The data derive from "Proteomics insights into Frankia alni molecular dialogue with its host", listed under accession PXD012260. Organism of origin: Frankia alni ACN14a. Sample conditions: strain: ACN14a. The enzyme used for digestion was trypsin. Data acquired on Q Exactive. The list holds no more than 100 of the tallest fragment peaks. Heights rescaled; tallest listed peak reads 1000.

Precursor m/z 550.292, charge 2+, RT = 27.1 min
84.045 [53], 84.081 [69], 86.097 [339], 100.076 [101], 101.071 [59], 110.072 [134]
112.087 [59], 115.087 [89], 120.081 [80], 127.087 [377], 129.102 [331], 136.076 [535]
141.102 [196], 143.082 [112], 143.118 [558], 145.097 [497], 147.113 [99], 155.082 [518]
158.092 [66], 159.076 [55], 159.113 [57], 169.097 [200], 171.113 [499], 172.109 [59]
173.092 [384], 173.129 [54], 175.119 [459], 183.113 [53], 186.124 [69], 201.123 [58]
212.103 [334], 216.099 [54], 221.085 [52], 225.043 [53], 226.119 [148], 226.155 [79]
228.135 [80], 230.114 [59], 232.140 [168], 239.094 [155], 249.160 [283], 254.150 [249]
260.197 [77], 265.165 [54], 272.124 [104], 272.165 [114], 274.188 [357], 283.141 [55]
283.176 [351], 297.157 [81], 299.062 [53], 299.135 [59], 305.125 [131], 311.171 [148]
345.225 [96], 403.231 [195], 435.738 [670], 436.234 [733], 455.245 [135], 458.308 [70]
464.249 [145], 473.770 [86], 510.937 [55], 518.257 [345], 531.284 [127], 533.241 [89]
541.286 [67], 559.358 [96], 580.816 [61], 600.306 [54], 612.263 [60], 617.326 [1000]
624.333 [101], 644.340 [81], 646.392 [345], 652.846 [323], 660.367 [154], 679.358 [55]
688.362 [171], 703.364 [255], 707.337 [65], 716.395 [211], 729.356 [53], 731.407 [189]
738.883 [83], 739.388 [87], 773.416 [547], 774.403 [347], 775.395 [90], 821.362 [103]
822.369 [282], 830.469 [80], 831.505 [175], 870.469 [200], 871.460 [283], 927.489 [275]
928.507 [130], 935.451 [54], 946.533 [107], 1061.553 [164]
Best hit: ATGPGVVDEVR [confident, 99%]
Modifications: none | Elemental formula: C46H78N14O17 | Calculated monoisotopic mass: 1098.5669 Da | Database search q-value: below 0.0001 | Organism: Frankia alni | Stretches of unproven order: A1-T2
Assignments: 84.05 Imm-E-H2O | 112.09 Imm-R-NH3 | 145.10 a2 | 155.08 b2-H2O | 158.09 y1-NH3 | 173.09 b2 | 175.12 y1 | 212.10 b3-H2O | 230.11 b3 | 254.15 PGV internal | 274.19 y2 | 311.17 GPGV internal | 403.23 y3 | 435.74 y8^2 | 455.25 y9-H2O^2 | 464.25 y9^2 | 518.26 y4 | 541.29 prec-H2O^2 | 617.33 y5 | 716.40 y6 | 773.42 y7 | 870.47 y8 | 927.49 y9